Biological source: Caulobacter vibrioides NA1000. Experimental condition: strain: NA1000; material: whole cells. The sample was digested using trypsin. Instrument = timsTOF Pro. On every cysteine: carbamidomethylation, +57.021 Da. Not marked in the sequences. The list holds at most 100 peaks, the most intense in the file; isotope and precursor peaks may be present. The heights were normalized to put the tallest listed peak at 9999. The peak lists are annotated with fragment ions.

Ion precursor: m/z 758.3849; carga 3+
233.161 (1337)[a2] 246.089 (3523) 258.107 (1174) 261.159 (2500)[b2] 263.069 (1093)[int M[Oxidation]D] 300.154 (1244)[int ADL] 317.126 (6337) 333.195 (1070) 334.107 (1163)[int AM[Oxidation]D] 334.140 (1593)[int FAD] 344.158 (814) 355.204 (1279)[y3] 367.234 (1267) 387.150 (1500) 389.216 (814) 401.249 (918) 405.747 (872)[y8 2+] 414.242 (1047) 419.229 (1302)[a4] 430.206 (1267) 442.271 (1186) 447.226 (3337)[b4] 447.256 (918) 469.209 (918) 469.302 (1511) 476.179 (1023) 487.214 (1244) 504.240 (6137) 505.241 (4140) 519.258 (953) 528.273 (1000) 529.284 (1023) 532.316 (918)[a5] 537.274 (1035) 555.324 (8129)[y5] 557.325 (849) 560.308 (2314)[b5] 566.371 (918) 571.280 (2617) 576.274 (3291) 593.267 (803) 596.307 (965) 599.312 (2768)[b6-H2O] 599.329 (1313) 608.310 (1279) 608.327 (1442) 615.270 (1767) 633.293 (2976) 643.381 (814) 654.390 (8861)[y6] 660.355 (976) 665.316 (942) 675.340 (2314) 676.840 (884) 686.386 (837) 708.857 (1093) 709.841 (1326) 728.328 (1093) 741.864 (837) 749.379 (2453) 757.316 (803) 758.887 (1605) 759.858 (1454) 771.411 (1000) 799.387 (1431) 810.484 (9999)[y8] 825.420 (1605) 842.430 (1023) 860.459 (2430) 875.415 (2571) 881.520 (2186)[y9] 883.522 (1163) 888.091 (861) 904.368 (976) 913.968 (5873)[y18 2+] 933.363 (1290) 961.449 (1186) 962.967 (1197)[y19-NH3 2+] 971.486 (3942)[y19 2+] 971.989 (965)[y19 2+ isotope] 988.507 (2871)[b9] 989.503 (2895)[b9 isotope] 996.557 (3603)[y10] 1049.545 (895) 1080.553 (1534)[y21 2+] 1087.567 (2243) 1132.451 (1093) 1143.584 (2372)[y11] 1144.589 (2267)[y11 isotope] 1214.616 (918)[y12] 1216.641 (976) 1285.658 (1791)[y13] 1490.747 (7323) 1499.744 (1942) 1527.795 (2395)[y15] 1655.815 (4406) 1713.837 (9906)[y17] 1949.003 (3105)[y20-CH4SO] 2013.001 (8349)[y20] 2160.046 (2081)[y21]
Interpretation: IFADLGEIEAAM[Oxidation]DAGVVSLHAK [confident]
PTMs: oxidation on M12 | Chemical formula: C100H161N25O33S | Calculated monoisotopic mass: 2272.1409 Da | Cleavages seen: 15 of 21 | Organism: Caulobacter vibrioides | Observed mass: 2272.133 Da | Stretches of unproven order: G6-E7, I8-E9, G15-V16, S18-L19, H20-K22
Further peaks fit a co-eluting peptide: NMALVLEAVASNER/2 at m/z 758.89, with 246.089 [b2], 317.126 [b3], 505.241 [y4], 529.284 [b5], 576.274 [y5], 675.340 [y6], 771.411 [b7], 1087.567 [y10]